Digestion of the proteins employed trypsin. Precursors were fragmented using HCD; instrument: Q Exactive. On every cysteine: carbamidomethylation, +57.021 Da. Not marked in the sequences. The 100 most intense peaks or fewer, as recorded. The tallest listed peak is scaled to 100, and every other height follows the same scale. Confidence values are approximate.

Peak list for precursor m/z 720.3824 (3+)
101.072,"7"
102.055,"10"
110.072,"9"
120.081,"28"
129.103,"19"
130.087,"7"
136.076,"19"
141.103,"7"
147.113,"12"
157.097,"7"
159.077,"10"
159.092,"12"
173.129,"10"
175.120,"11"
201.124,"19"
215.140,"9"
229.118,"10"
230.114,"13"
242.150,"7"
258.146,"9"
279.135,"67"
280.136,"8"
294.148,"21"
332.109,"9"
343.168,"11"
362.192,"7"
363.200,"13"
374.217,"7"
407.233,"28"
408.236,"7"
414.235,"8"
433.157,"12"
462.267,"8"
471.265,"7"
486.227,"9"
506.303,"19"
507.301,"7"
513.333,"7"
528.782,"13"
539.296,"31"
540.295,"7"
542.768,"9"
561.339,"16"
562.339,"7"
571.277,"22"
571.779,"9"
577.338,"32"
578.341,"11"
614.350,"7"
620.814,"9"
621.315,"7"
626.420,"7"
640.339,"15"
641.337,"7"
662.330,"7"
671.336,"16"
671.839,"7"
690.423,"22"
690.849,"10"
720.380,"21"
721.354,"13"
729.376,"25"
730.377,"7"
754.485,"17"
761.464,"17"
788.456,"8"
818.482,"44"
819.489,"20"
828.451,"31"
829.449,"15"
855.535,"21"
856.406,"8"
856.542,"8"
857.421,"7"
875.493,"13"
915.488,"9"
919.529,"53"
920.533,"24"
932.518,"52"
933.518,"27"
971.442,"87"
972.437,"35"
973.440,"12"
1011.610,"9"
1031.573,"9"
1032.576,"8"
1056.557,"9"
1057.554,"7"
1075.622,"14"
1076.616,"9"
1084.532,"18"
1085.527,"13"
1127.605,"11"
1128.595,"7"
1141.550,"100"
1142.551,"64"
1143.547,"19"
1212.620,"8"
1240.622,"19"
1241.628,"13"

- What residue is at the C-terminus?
  Lysine, K.

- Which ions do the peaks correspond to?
  147.11 y1 +K
294.15 y2 +M(ox)
407.23 y3 +L
506.30 y4 +V
577.34 y5 +A
690.42 y6 +L
761.46 y7 +A
818.48 y8 +G
919.53 y9 +T
1075.62 y11 +GV
343.17 b3 +RGE
539.30 b5 +PV
640.34 b6 +T
856.41 b8 +TD
971.44 b9 +D
486.23 b9++
1084.53 b10 +L
542.77 b10++
1141.55 b11 +G
571.28 b11++
1240.62 b12 +V
620.81 b12++
671.34 b13++ +T
129.10 y1-H2O
130.09 y1-NH3
626.42 y6-CH4SO
754.49 y8-CH4SO
855.54 y9-CH4SO
362.19 b7-H2O++
662.33 b13-H2O++
690.85 b14-H2O++
1212.62 a12
157.10 internal GV
159.08 internal TG
173.13 internal VT-CO
201.12 internal VT
229.12 internal DL
230.11 internal TGA
242.15 internal GAL
258.15 internal GVT
332.11 internal TDD
433.16 internal TTDD
102.06 immonium E
408.24 y3 M+1
540.30 b5 M+1
571.78 b11++ M+1
578.34 y5 M+1
621.32 b12++ M+1
641.34 b6 M+1
671.84 b13++ M+1
819.49 y8 M+1
856.54 y9-CH4SO M+1
920.53 y9 M+1
972.44 b9 M+1
973.44 b9 M+2
1076.62 y11 M+1
1085.53 b10 M+1
1142.55 b11 M+1
1143.55 b11 M+2
1241.63 b12 M+1

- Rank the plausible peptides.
    RGEPVTTDDLGVTGALAVLM(ox)K | 99%

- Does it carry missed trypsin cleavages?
  After R1; 1 in total.

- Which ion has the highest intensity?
  The ion b11 gives the peak at m/z 1141.550; it corresponds to the first 11 residues (RGEPVTTDDLG), charge 1+.

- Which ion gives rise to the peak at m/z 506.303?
  mz=506.303; ion=y4; description=the last 4 residues (VLMK), charge 1+

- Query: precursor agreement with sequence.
  A theoretical m/z of 720.3841 puts the error at -2.3 ppm.